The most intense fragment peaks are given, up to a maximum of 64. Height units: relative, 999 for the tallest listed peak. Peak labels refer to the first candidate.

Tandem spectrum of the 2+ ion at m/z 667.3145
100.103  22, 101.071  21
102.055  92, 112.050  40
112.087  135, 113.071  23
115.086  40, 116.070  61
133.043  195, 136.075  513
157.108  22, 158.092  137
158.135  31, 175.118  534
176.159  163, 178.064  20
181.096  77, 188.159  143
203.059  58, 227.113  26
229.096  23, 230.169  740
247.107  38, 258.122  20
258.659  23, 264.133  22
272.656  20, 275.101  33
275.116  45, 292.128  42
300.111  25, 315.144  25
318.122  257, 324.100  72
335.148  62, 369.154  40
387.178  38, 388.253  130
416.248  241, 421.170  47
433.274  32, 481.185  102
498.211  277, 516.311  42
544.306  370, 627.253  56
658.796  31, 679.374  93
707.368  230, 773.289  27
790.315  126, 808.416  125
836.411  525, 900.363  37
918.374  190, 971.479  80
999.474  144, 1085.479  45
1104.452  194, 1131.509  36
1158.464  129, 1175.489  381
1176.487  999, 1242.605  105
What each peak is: 175.118 [y_1+ +R] | 335.148 [y_2+ +C[+57.0215]] | 498.211 [y_3+ +Y] | 627.253 [y_4+ +E] | 790.315 [y_5+ +Y] | 918.374 [y_6+ +Q] | 416.248 [b_1+ +[+229.1629]-W] | 544.306 [b_2+ +Q] | 707.368 [b_3+ +Y] | 836.411 [b_4+ +E] | 999.474 [b_5+ +Y] | 157.108 [y_1-H2O+] | 158.092 [y_1-NH3+] | 318.122 [y_2-NH3+] | 481.185 [y_3-NH3+] | 773.289 [y_5-NH3+] | 900.363 [y_6-H2O+] | 388.253 [a_1+] | 516.311 [a_2+] | 679.374 [a_3+] | 808.416 [a_4+] | 971.479 [a_5+] | 658.796 [precursor-NH3++] | 264.133 [int(QY-CO)] | 292.128 [int(QY)] | 324.100 [int(YC[+57.0215])] | 421.170 [int(QYE)] | 101.071 [imm(Q)] | 102.055 [imm(E)] | 112.087 [imm(R-NH3)] | 133.043 [imm(C(cam))] | 136.075 [imm(Y)] | 230.169 [intact tag]
Hits: {"[+229.1629]-WQYEYC[+57.0215]R": 0.99}
Elemental formula: C58[13C]4H85N14[15N]O16S
Calculated monoisotopic mass: 1332.6124 Da
Error: +1.5 ppm
Backbone bonds with an ion: 6 of 6
Protein's organism: Nematostella vectensis
Observed mass: 1332.614 Da
Order not shown by the fragments: none

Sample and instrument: Sample organism: Nematostella vectensis. Recorded for this sample: material: decellularized mesoglea (extracellular matrix). For digestion, trypsin was used. Mass spectrometer used: Q Exactive.